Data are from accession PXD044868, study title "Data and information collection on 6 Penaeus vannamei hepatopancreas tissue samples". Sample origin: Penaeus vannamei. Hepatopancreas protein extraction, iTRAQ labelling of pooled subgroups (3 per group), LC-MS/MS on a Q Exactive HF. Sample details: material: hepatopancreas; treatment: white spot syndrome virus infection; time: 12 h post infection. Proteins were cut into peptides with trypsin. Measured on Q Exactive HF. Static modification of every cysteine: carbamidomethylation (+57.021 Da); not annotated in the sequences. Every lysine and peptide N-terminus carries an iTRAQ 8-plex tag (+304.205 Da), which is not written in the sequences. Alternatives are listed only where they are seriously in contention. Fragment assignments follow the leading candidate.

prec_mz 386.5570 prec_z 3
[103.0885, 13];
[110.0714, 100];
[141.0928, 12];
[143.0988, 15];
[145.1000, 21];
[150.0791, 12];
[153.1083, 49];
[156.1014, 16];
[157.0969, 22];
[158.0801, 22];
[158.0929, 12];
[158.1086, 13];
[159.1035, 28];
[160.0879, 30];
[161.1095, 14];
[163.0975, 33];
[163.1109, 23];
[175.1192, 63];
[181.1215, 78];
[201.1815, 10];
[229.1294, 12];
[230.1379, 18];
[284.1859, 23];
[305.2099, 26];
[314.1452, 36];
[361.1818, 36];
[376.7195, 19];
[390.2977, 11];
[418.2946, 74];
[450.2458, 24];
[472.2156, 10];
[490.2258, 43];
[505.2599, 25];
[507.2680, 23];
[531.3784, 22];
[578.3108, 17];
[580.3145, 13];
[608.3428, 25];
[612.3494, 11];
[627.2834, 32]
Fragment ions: y1 +R = 175.1192; y3 +GE = 361.1818; y4 +E = 490.2258; y5 +H = 627.2834; y5(2+) = 314.1452; b1 +I = 418.2946; b2 +I = 531.3784; y1-NH3 = 158.0929; y4-H2O = 472.2156; a1 = 390.2977; Imm-H = 110.0714; whole tag = 305.2099
Putative peptide: IIHEGER
Confidence: high, 98%
Could also be: none found
PTMs: only the fixed ones | Precursor error: -1.3 ppm | Share of listed intensity explained: 43% | Bond coverage: 5 of 6 | Protein match: GOLD domain-containing protein (C7M84_006378, A0A3R7MFM8) | Protein's organism: Penaeus vannamei | Order taken from the database: G5-E6